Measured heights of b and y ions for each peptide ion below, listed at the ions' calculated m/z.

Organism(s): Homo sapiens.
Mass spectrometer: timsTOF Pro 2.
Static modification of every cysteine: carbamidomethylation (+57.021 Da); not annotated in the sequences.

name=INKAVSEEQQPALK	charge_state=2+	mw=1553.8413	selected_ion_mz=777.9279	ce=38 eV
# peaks
[356.229,13] b3
[427.266,100] b4
[428.287,47] y4
[526.335,28] b5
[556.345,72] y5
[613.367,31] b6
[684.404,13] y6
[742.409,41] b7
[813.446,15] y7
[871.452,57] b8
[942.489,60] y8
[999.511,87] b9
[1029.521,43] y9
[1127.569,32] b10
[1128.589,59] y10
[1199.627,51] y11

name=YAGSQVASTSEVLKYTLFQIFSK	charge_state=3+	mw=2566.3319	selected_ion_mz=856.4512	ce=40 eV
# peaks
[235.108,12] b2
[292.129,100] b3
[379.161,34] b4
[381.213,45] y3
[494.297,46] y4
[507.220,22] b5
[606.288,20] b6
[622.356,25] y5
[637.861,24] y10(2+)
[677.325,24] b7
[694.403,39] y11(2+)
[711.367,51] b14(2+)
[764.357,12] b8
[769.424,44] y6
[882.508,11] y7
[902.498,10] y15(2+)
[946.014,81] y16(2+)
[973.499,10] b18(2+)
[981.533,54] y17(2+)
[983.556,10] y8
[1031.067,30] y18(2+)
[1095.096,45] y19(2+)
[1138.612,46] y20(2+)
[1146.619,25] y9
[1167.123,38] y21(2+)
[1167.604,100] b21(2+)
[1180.548,44] b12
[1202.642,38] y22(2+)
[1274.714,24] y10
[1486.867,10] y12
[1584.790,22] b15

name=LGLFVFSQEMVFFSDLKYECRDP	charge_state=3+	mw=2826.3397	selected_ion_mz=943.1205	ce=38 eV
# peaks
[284.197,22] b3
[431.265,71] b4
[530.334,74] b5
[547.229,45] y4
[641.790,10] y10(2+)
[676.272,27] y5
[677.402,58] b6
[839.335,46] y6
[968.434,47] y15(2+)
[1032.464,10] y16(2+)
[1075.980,67] y17(2+)
[1080.514,10] y8
[1149.514,100] y18(2+)
[1195.541,12] y9
[1199.048,10] y19(2+)
[1251.644,48] b11
[1272.582,49] y20(2+)
[1282.573,23] y10
[1357.635,62] y22(2+)
[1429.642,10] y11

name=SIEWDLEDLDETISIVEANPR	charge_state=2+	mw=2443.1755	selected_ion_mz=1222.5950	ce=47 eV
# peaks
[272.172,36] y2
[386.215,100] y3
[586.294,84] y5
[798.447,40] y7
[885.479,45] y8
[998.563,51] y9
[1228.653,22] y11
[1456.764,45] y13
[1571.791,53] y14

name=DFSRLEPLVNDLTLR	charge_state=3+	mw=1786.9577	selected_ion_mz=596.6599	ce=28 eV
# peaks
[389.251,69] y3
[423.211,54] b7(2+)
[472.282,62] y8(2+)
[479.753,65] b8(2+)
[502.335,65] y4
[506.236,14] b4
[520.809,51] y9(2+)
[585.330,38] y10(2+)
[617.362,77] y5
[619.320,14] b5
[719.922,49] y12(2+)
[731.405,96] y6
[748.362,94] b6
[763.438,67] y13(2+)
[830.473,100] y7
[845.415,62] b7
[943.557,27] y8
[958.499,71] b8
[1040.610,13] y9
[1057.568,31] b9
[1286.638,69] b11

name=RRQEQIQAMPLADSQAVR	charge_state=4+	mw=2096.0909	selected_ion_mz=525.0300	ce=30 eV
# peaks
[274.187,12] y2
[345.224,39] y3
[349.688,38] b5(2+)
[406.230,23] b6(2+)
[430.235,17] y8(2+)
[470.260,79] b7(2+)
[473.283,68] y4
[478.762,7] y9(2+)
[505.778,65] b8(2+)
[560.315,31] y5
[570.311,6] b4
[571.298,100] b9(2+)
[619.825,13] b10(2+)
[675.342,15] y6
[676.367,16] b11(2+)
[698.369,5] b5
[711.885,22] b12(2+)
[746.379,33] y7
[769.399,18] b13(2+)
[812.915,5] b14(2+)
[859.463,6] y8
[939.512,19] b7
[956.516,5] y9
[1141.589,5] b9

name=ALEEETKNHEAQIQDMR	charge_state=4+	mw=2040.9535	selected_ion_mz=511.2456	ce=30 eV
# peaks
[306.159,100] y2
[421.186,62] y3
[526.754,70] b9(2+)
[549.245,47] y4
[564.267,37] y9(2+)
[591.275,63] b10(2+)
[626.794,67] b11(2+)
[662.329,34] y5
[790.388,34] y6
[861.425,14] y7
[990.467,57] y8
[1127.526,34] y9

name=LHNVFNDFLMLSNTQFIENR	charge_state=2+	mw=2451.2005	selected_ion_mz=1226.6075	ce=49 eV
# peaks
[464.262,55] b4
[531.289,100] y4
[611.330,14] b5
[840.400,38] b7
[1021.506,38] y8
[1100.552,30] b9
[1108.538,44] y9
[1221.622,19] y10
[1231.593,30] b10
[1465.747,62] y12

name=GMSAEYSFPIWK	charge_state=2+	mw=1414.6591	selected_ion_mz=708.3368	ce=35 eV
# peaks
[276.101,30] b3
[333.192,37] y2
[446.276,17] y3
[476.181,15] b5
[543.329,100] y4
[690.397,13] y5
[777.429,22] y6
[940.493,7] y7
[1069.535,26] y8
[1140.572,15] y9
[1227.604,28] y10

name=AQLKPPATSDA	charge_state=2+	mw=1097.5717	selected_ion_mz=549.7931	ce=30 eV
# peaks
[200.103,86] b2
[313.187,100] b3
[393.162,42] y4
[441.282,14] b4
[561.251,14] y6
[635.388,15] b6
[658.304,95] y7
[706.425,43] b7
[786.399,14] y8
[807.472,40] b8
[894.504,11] b9
[899.483,24] y9
[1009.531,11] b10
[1027.542,30] y10